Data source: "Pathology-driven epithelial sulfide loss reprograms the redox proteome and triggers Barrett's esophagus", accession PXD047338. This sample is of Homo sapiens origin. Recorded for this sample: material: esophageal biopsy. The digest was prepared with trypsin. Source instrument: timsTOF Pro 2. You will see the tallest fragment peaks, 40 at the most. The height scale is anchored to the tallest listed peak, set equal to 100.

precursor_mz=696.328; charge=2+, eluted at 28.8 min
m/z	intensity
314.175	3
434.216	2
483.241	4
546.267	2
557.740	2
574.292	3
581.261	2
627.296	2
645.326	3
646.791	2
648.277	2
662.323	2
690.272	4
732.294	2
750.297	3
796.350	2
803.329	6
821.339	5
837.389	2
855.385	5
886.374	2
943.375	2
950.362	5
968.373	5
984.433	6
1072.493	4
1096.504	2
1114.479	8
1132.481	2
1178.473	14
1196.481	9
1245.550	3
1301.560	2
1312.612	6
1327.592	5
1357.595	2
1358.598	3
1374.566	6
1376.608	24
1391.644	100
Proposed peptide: NRPDSGVEEAW(kyn)K
Est. probability: 0.25
Could also be: other (confidence 0.75)
Observed mass: 1390.641 Da
Identified fragments:
ion	m/z
b6	627.296
b8-H2O	837.389
b8	855.385
b9	984.433
b11	1245.550